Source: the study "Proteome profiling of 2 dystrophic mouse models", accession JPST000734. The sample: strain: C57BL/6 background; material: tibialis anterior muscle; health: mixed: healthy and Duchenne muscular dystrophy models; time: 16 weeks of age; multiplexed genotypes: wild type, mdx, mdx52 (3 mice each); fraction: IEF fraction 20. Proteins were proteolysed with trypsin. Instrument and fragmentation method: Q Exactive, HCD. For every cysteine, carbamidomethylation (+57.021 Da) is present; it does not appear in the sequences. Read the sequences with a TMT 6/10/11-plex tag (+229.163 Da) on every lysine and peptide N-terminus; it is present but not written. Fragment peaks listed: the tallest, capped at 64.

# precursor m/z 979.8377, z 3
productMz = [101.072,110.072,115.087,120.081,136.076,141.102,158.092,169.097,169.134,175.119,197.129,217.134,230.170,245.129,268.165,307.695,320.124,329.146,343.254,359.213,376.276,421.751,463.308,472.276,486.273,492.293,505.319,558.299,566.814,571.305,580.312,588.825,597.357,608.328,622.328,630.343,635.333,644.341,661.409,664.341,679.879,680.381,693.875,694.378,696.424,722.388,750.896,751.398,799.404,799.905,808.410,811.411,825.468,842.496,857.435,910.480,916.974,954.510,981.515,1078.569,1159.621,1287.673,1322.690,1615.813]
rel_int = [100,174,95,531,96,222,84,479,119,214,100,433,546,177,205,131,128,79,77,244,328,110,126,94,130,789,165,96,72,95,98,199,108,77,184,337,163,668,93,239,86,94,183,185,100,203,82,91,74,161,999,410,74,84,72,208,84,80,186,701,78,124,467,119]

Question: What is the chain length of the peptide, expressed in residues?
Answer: 25 residues long.

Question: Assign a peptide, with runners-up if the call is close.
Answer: EVRVEESTQVGGDPFPAVFGDFLGR
Estimated confidence: 99%

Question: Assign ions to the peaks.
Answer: 175.119 (y1), 492.293 (y4), 664.341 (y6), 811.411 (y7), 910.480 (y8), 981.515 (y9), 1078.569 (y10), 1322.690 (y12), 359.213 (b1), 307.695 (b3^2), 842.496 (b5), 421.751 (b5^2), 486.273 (b6^2), 1159.621 (b8), 580.312 (b8^2), 1287.673 (b9), 644.341 (b9^2), 693.875 (b10^2), 722.388 (b11^2), 750.896 (b12^2), 1615.813 (b13), 808.410 (b13^2), 158.092 (y1-17), 597.357 (b3-17), 696.424 (b4-17), 825.468 (b5-17), 954.510 (b6-17), 571.305 (b8-18^2), 635.333 (b9-18^2), 799.404 (b13-18^2), 799.905 (b13-17^2), 141.102 (internal PA-28), 169.097 (internal PA), 217.134 (internal PF-28), 245.129 (internal PF), 268.165 (internal PAV), 320.124 (internal FGD), 329.146 (internal VGGD), 101.072 (immonium Q), 120.081 (immonium F), 230.170 (cleaved tag), 694.378 (b10^2+i), 751.398 (b12^2+i)

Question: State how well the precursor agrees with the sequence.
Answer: The calculated m/z comes out at 979.8363, for an error of +1.4 ppm.

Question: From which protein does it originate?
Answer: Filamin-C (Flnc, Q8VHX6), residues 2205 to 2229.